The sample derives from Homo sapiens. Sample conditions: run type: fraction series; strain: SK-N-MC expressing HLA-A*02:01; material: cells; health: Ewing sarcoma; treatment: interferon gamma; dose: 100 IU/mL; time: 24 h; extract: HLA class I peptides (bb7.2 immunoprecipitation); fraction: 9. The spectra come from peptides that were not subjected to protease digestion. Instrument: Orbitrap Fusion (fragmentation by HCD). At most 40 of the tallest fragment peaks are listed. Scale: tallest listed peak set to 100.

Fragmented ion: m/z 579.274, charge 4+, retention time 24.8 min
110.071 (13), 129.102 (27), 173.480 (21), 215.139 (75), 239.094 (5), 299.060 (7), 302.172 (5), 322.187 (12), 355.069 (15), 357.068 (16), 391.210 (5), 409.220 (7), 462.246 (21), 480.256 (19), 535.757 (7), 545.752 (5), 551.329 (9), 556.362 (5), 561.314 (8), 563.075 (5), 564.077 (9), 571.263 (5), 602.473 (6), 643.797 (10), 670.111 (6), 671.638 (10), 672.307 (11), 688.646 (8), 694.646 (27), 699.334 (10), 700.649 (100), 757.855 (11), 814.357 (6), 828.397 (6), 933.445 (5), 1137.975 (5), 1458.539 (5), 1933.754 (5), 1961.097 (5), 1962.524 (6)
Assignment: KAAESPDQKDTDGGPKEEESPV
Estimated probability: 0.90
Calculated monoisotopic mass: 2313.0608 Da
Bond coverage: 6 of 21
Source protein: Monocarboxylate transporter 1 (SLC16A1, P53985)
Taxon: Homo sapiens
Residues whose order the peaks leave open: K1-D7, Q8-D10, T11-D12, G14-E19, P21-V22
What each peak is: b20^3 700.649; y2 215.139; b13^2 672.307; b19^3 671.638; b7 699.334; b12^2 643.797; b10^2 535.757; y3 302.172